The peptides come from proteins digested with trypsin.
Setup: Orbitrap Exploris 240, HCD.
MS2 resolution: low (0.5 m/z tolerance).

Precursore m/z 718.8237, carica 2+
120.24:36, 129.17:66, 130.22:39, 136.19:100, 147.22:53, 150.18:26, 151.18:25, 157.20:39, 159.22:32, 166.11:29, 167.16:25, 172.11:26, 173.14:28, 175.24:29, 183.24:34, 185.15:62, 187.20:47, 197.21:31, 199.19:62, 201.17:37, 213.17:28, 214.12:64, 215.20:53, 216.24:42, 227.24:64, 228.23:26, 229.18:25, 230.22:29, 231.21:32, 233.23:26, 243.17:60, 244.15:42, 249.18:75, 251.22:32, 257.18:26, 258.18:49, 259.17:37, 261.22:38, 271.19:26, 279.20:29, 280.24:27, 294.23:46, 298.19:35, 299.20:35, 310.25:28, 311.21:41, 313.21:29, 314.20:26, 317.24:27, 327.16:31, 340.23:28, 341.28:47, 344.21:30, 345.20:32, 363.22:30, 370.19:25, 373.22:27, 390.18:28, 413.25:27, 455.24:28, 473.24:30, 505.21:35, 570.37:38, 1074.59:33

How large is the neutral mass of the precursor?
Result 1435.633 Da; calc: (m/z − 1.00728) × 2.

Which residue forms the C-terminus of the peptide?
That is lysine (K).

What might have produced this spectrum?
TM[+15.9949]NPEYDYLFK, almost certain, 99%

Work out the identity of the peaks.
  120.24 imm F
  129.17 y1-H2O
  136.19 imm Y
  147.22 y1
  231.21 b2-H2O
  249.18 b2
  294.23 y2
  345.20 b3-H2O
  363.22 b3
  390.18 y3-NH3
  570.37 y4
  1074.59 y8

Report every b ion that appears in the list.
b2 and b3.

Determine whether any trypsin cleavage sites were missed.
None present.